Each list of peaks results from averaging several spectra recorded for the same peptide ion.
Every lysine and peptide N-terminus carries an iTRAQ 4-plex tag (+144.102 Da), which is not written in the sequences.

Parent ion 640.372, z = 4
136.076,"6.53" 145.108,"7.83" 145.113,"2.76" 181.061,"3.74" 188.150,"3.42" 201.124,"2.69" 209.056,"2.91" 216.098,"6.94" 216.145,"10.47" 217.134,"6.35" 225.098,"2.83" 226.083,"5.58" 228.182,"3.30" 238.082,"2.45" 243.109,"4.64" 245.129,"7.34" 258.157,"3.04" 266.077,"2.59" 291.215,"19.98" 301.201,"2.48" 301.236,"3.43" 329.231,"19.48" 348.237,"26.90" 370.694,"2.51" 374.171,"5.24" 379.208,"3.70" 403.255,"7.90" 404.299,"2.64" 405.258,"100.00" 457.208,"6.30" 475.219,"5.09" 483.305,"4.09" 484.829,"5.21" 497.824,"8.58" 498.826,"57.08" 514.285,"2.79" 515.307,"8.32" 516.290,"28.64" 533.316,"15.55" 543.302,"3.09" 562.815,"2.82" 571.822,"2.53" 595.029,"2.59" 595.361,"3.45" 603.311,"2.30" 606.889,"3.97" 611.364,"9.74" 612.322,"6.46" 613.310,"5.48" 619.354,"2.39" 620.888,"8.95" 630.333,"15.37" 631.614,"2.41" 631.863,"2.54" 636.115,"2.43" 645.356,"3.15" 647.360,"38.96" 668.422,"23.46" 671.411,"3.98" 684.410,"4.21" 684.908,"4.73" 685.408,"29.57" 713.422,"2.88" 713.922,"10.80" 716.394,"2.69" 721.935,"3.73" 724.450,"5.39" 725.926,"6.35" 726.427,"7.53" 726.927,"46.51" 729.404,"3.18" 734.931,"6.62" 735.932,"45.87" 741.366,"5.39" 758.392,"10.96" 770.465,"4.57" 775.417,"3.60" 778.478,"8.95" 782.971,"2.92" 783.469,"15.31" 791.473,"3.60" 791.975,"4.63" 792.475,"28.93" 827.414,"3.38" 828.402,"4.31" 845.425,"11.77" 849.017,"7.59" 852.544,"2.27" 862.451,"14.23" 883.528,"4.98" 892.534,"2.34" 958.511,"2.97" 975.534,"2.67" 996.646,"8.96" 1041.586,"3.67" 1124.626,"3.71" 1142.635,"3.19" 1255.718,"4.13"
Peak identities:
145.108  intact tag
188.150  a1
201.124  internal LS
216.098  internal SQ
216.145  b1
217.134  internal PF-CO
243.109  internal QN
245.129  internal PF
291.215  y1
301.236  a2
329.231  b2
348.237  y2
374.171  internal PFE
405.258  y3
475.219  internal PFET
483.305  b4
498.826  b7²⁺
515.307  y4-H2O
516.290  y4-NH3
533.316  y4
611.364  b5
620.888  b9²⁺
630.333  y5-NH3
636.115  p-NH3⁴⁺
647.360  y5
668.422  internal PGQLK
685.408  b10²⁺
724.450  b6
726.927  b11-H2O²⁺
735.932  b11²⁺
758.392  y6-NH3
775.417  y6
783.469  b12-H2O²⁺
792.475  b12²⁺
845.425  y7-NH3
849.017  b13²⁺
862.451  y7
883.528  b14-H2O²⁺
892.534  b14²⁺
958.511  y8-NH3
975.534  y8
996.646  b7
Peptide: ALPGQLKPFETLLSQNQGGK, firm, 99%
Mods: only the fixed ones | Molecular formula: C107[13C]9H192N29[15N]3O32 | Calculated monoisotopic mass: 2557.4593 Da | Order taken from the database: P3-G4, P8-F9

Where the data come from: The sample was prepared from Plasmodium falciparum. The spectra were recorded with HCD fragmentation.